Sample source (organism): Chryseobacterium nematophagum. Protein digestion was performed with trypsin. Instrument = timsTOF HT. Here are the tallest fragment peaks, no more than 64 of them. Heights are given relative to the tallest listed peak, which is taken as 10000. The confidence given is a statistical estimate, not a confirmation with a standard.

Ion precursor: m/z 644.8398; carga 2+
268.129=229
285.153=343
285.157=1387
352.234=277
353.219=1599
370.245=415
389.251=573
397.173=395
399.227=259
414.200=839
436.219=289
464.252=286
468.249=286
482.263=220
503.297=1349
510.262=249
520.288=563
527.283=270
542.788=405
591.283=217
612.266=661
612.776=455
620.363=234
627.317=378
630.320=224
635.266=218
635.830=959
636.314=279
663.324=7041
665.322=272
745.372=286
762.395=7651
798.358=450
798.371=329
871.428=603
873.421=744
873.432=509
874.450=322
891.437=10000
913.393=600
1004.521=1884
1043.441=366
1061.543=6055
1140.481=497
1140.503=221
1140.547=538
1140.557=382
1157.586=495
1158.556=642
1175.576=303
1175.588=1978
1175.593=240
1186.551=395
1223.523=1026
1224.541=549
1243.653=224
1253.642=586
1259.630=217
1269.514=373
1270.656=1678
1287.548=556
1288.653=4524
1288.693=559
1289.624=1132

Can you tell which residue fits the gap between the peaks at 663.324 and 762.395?
The interval measures 99.071 and matches valine (V), residue mass 99.068.

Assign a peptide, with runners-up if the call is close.
  INGLEVC(cam)NTIR, probability 99%

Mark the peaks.
389.251 y3; 503.297 y4; 663.324 y5; 762.395 y6; 891.437 y7; 1004.521 y8; 1061.543 y9; 1175.588 y10; 285.157 b3; 527.283 b5; 745.372 y6-17; 873.421 y7-18; 1157.586 y10-18; 1158.556 y10-17; 268.129 b3-17; 510.262 b5-17; 635.830 parent-18^2+; 399.227 internal GLEV; 414.200 internal NGLE

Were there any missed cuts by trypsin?
None present.

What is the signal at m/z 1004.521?
What appears at m/z 1004.521 is y8, namely the last 8 residues (LEVCNTIR), charge 1+.

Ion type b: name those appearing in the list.
b3 and b5.